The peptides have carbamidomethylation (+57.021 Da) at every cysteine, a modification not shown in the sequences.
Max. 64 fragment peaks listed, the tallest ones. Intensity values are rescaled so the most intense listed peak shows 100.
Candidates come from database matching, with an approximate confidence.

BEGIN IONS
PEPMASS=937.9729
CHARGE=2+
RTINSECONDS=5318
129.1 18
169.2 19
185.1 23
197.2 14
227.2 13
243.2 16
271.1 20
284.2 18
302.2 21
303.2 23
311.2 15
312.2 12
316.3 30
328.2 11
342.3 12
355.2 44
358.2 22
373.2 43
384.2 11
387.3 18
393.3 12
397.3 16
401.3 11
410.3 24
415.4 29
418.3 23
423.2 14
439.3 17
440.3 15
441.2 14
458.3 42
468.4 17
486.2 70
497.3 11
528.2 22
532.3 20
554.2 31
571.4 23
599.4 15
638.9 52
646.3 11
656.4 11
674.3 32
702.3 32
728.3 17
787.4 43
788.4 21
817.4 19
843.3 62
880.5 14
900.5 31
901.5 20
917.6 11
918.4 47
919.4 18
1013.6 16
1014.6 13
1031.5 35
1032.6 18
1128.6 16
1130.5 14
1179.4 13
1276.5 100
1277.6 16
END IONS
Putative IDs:
#1 IAMLGIPPSDMSIDWTK [0.90]
Modified residues: none
Calculated monoisotopic mass: 1873.9318 Da
Bond coverage: 5 of 16
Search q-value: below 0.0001
Measured neutral mass: 1873.931 Da
Order not shown by the fragments: I1-A2, L4-G5, P8-K17
Matched peaks: y1-H2O = 129.1; b2 = 185.1; b3 = 316.3; a4 = 401.3; a5 = 458.3; b5-H2O = 468.4; b5 = 486.2; y4-NH3 = 532.3; a6 = 571.4; b6 = 599.4; y11^2+ = 638.9; y7 or b9 = 880.5; y10 = 1179.4; y11 = 1276.5; y11 iso1 = 1277.6

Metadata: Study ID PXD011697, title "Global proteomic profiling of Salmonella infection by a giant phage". Organism: Salmonella phage SPN3US. The enzyme used for digestion was trypsin. The experiment used Orbitrap Fusion Lumos as its mass spectrometer. Fragment m/z values are accurate only to about 0.5.